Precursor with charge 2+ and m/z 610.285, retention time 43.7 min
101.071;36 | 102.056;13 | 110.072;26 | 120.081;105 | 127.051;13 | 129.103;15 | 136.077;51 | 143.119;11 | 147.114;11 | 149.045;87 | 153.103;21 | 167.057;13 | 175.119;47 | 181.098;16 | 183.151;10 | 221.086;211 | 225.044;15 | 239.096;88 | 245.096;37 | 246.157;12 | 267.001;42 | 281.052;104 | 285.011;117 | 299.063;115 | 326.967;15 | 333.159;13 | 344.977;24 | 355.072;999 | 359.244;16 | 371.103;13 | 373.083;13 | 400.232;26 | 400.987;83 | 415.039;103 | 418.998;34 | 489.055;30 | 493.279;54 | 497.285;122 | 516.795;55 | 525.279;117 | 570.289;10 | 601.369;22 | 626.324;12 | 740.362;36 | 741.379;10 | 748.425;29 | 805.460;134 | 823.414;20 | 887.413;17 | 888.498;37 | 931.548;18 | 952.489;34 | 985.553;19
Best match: FGQM[Oxidation]NEPPGAR
Assignment confidence: 0.90
Competing matches: n/a
Chemical formula: C51H78N16O17S; Theoretical neutral mass: 1218.5452 Da; Cleavages seen: 7 of 10; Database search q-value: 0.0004; From protein: ATP synthase subunit beta, mitochondrial (ATP2, P00830); Protein positions: 252-262; Species: Saccharomyces cerevisiae; Observed mass: 1218.555 Da; Residues the ladder does not order: F1-Q3, P8-G9
Peak labels:
- 101.071: immonium Q
- 102.056: immonium E
- 120.081: immonium F
- 175.119: y1
- 246.157: y2
- 333.159: b3
- 400.232: y4
- 497.285: y5
- 626.324: y6
- 740.362: y7
- 823.414: y8-CH4SO
- 887.413: y8

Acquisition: This one is from Saccharomyces cerevisiae. Sample details: material: mitochondria; genotype: fmp40 deletion; method: Orbitrap Exploris 480, DDA positive mode. Proteins were subjected to digestion with trypsin. MS/MS fragmentation: HCD.